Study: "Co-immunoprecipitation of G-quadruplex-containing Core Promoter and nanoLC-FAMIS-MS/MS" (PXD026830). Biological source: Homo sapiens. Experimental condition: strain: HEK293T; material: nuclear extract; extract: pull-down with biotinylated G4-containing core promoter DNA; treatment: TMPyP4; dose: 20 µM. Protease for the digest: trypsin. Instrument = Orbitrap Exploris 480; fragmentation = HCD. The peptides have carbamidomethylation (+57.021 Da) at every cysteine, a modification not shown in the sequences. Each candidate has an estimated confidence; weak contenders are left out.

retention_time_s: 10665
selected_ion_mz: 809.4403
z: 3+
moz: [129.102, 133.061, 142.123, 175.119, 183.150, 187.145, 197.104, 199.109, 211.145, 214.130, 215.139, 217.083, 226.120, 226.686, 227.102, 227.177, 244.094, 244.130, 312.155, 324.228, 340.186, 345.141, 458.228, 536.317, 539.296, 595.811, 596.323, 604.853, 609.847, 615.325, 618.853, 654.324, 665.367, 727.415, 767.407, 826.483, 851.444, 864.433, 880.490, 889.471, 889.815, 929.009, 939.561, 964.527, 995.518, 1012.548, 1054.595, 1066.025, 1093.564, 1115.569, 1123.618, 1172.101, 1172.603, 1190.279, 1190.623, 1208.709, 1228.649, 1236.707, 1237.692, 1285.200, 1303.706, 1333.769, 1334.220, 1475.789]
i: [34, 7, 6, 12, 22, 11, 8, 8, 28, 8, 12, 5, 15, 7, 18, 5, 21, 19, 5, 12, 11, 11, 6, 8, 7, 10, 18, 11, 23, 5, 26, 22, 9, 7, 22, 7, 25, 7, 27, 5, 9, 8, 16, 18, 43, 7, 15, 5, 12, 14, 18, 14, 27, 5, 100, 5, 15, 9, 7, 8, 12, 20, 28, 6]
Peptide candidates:
- GRPLDDIIDKLPEIWETLFR: firm, 99%
Theoretical neutral mass: 2425.3005 Da; Mass error: -0.6 ppm; Backbone bonds with an ion: 14 of 19; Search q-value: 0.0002; Protein's organism: Homo sapiens; Observed mass: 2425.299 Da; Stretches of unproven order: G1-R2, P3-D5, T17-F19
Peak identities:
  1190.623 y9
  995.518 b9
  211.145 PL internal
  880.490 b8
  1172.603 y9-H2O
  618.853 b11²⁺
  851.444 y6
  609.847 b11-H2O²⁺
  654.324 b6
  183.150 PL-CO internal
  767.407 b7
  1333.769 b12
  244.130 DK internal
  227.102 PE internal
  1123.618 b10
  964.527 y7
  1303.706 y10
  1093.564 y8
  175.119 y1
  340.186 LPE internal
  595.811 y9²⁺
  1236.707 b11
  665.367 y5
  199.109 PE-CO internal
  536.317 y4
  214.130 b2
  197.104 b2-NH3
  539.296 b5
  227.177 II internal
  1208.709 a11
Apparently also in the isolation window: LTDQLPLIIVCDRFDFVHDLVLYLYR [z=4] - b2 215.139, b4 458.228, y5 727.415, y6 826.483, y8 1054.595